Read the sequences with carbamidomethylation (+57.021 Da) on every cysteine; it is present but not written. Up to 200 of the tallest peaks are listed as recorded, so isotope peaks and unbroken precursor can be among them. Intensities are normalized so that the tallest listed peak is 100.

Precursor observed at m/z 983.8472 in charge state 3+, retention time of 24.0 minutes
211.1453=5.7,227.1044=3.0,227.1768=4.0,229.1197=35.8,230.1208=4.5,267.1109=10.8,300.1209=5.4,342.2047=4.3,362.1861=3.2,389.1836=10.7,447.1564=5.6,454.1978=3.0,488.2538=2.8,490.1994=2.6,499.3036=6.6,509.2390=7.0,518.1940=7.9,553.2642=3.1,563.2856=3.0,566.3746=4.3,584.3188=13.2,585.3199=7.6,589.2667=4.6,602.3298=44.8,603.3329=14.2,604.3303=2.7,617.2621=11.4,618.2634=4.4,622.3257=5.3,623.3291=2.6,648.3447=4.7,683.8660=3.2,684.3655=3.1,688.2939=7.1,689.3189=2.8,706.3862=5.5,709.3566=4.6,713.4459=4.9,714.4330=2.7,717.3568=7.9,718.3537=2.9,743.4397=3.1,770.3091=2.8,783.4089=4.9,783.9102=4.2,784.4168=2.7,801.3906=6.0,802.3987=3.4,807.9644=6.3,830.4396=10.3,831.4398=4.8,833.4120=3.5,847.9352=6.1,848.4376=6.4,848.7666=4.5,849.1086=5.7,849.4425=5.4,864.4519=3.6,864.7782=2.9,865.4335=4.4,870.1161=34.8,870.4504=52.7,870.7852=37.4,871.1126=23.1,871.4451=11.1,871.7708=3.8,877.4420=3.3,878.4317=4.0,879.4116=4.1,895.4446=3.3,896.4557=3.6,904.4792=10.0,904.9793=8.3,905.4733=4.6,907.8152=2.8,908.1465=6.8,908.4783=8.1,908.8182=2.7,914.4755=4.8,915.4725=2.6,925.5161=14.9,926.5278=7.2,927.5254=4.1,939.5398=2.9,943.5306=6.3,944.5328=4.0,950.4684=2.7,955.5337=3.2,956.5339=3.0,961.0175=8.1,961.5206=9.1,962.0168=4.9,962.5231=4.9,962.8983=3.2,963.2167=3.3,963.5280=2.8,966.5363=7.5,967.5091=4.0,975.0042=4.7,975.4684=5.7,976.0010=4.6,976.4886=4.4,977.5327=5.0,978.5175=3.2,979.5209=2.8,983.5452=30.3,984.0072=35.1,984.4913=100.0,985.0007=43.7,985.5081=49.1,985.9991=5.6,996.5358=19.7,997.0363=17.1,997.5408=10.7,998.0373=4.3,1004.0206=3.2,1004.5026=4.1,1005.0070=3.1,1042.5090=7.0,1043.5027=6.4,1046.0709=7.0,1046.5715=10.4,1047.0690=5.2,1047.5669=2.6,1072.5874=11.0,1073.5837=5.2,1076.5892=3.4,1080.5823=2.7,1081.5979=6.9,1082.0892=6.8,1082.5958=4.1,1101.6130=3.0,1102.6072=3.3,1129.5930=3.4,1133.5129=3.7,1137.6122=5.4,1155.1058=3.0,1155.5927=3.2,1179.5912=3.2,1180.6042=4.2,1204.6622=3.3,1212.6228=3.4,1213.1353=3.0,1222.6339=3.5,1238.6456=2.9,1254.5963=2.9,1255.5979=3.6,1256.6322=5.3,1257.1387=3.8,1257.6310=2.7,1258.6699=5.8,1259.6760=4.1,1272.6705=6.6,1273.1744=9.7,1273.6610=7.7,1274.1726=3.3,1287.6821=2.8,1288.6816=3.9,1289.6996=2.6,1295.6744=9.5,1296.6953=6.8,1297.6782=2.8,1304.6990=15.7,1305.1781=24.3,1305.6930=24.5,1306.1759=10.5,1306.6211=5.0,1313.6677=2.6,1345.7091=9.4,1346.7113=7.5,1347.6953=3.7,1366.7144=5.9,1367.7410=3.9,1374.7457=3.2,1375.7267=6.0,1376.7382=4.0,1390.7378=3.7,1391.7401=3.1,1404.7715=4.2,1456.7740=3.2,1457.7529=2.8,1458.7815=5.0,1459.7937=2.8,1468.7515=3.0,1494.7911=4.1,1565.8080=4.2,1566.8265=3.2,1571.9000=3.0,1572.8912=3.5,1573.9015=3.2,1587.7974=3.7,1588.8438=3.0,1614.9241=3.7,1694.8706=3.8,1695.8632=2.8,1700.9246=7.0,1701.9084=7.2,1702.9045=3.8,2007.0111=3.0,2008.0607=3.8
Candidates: {"DLLPSDM(+15.99)AVALLEAQAGTGHIIDPATSAR": "99%"}
Monoisotopic mass: 2948.4913 Da; Mass error: +9.6 ppm; Cleavages seen: 21 of 28; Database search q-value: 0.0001; Precursor neutral mass: 2948.520 Da; Order not shown by the fragments: D1-L2, P4-S5, P24-R29
Identified fragments: 229.1197 [b2], 230.1208 [b2 iso1], 300.1209 [int PSD], 342.2047 [b3], 447.1564 [int PSDM(+15.99)], 488.2538 [y5-NH3], 518.1940 [int PSDM(+15.99)A], 584.3188 [y6-H2O], 585.3199 [y6-H2O iso1], 602.3298 [y6], 603.3329 [y6 iso1], 617.2621 [int PSDM(+15.99)AV], 618.2634 [int PSDM(+15.99)AV iso1], 648.3447 [y13++], 683.8660 [y14++], 684.3655 [y14++ iso1], 717.3568 [y7], 718.3537 [y7 iso1], 783.4089 [y16++], 783.9102 [y16++ iso1], 784.4168 [y16++ iso2], 830.4396 [y8], 831.4398 [y8 iso1], 847.9352 [y17++], 848.4376 [y17++ iso1], 870.1161 [y26+++], 870.4504 [y26+++ iso1], 870.7852 [y26+++ iso2], 871.1126 [y26+++ iso3], 904.4792 [y18++], 904.9793 [y18++ iso1], 905.4733 [y18++ iso2], 925.5161 [y9-H2O], 926.5278 [y9-H2O iso1], 927.5254 [y9-H2O iso2], 943.5306 [y9], 944.5328 [y9 iso1], 961.0175 [y19++], 961.5206 [y19++ iso1], 962.0168 [y19++ iso2], 962.5231 [y19++ iso3], 996.5358 [y20++], 997.0363 [y20++ iso1], 997.5408 [y20++ iso2], 998.0373 [y20++ iso3], 1046.0709 [y21++], 1046.5715 [y21++ iso1], 1047.0690 [y21++ iso2], 1047.5669 [y21++ iso3], 1072.5874 [y22-H2O++], 1080.5823 [y10], 1081.5979 [y22++], 1137.6122 [y11], 1155.1058 [y23++], 1212.6228 [y24++], 1238.6456 [y12], 1295.6744 [y13], 1366.7144 [y14], 1494.7911 [y15], 1565.8080 [y16], 1694.8706 [y17], 1695.8632 [y17 iso1], 2007.0111 [b20]

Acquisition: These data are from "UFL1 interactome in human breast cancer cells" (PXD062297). Sampled organism(s): Homo sapiens. Conditions of this sample: strain: MDA-MB-231; material: cells; genotype: stable expression of Flag-UFL1; treatment: MG132; anti-Flag pull-down of Flag-UFL1; time: 6 h MG132; extract: anti-Flag immunoprecipitate, in-gel tryptic digest. Cleaved with trypsin. Mass spectrometer Q Exactive, fragmentation HCD.